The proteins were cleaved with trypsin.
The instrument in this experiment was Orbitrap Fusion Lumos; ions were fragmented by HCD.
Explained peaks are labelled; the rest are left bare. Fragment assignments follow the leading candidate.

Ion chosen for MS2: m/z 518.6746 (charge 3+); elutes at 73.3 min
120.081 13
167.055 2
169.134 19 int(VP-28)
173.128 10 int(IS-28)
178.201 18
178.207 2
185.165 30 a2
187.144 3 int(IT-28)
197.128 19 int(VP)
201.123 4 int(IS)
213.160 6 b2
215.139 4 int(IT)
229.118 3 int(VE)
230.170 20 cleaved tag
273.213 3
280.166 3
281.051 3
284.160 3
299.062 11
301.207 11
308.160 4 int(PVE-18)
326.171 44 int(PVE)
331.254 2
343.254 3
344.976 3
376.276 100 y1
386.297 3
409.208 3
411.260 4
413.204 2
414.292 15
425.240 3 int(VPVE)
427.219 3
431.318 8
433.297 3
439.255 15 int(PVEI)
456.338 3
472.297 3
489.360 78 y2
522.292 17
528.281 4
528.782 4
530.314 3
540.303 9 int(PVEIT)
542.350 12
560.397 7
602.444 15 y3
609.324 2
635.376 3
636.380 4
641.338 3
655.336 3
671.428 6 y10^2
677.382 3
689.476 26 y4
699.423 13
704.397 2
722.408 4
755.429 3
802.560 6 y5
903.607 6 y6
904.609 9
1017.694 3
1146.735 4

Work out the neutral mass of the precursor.
First m/z − 1.00728, then × 3: 1553.002 Da.

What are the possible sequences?
IVPVEITISLLK[TMT6plex] - high

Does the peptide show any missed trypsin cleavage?
No site was missed.